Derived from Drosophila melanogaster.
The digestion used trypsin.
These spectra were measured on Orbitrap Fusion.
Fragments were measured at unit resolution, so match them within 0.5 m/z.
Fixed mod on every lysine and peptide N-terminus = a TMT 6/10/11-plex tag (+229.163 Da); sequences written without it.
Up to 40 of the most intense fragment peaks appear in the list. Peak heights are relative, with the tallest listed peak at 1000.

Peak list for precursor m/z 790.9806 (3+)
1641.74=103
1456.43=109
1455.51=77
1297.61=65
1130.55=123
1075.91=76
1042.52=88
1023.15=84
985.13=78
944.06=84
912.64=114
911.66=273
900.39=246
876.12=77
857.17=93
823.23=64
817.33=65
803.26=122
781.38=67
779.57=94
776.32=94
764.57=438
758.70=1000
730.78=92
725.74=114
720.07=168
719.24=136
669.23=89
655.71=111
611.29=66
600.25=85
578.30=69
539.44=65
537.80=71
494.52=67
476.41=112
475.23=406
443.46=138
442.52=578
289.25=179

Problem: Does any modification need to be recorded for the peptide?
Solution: Yes, this peptide carries phosphorylation on S8 and phosphorylation on S10.

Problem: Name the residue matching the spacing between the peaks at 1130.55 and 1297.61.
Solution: Between the peaks lies a gap of 167.06, matching serine (S) with phosphorylation, for which the residue mass is 167.00.

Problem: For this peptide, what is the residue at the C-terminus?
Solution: Arginine (R)

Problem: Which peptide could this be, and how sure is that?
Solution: IVPENEYS[Phospho]DS[Phospho]EDEGEGGR [0.95]

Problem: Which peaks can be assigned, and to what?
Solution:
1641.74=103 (unassigned)
1456.43=109 (unassigned)
1455.51=77 (unassigned)
1297.61=65 (y11)
1130.55=123 (y10)
1075.91=76 (unassigned)
1042.52=88 (unassigned)
1023.15=84 (unassigned)
985.13=78 (unassigned)
944.06=84 (unassigned)
912.64=114 (b6 isotope)
911.66=273 (b6)
900.39=246 (unassigned)
876.12=77 (unassigned)
857.17=93 (unassigned)
823.23=64 (unassigned)
817.33=65 (unassigned)
803.26=122 (y14-H3PO4²⁺)
781.38=67 (unassigned)
779.57=94 (unassigned)
776.32=94 (unassigned)
764.57=438 (b5-H2O)
758.70=1000 (p-H3PO4³⁺)
730.78=92 (y12²⁺)
725.74=114 (unassigned)
720.07=168 (unassigned)
719.24=136 (y7)
669.23=89 (unassigned)
655.71=111 (unassigned)
611.29=66 (unassigned)
600.25=85 (y11-H3PO4²⁺)
578.30=69 (unassigned)
539.44=65 (b3)
537.80=71 (b7²⁺)
494.52=67 (unassigned)
476.41=112 (y5 isotope)
475.23=406 (y5)
443.46=138 (b2 isotope)
442.52=578 (b2)
289.25=179 (y3)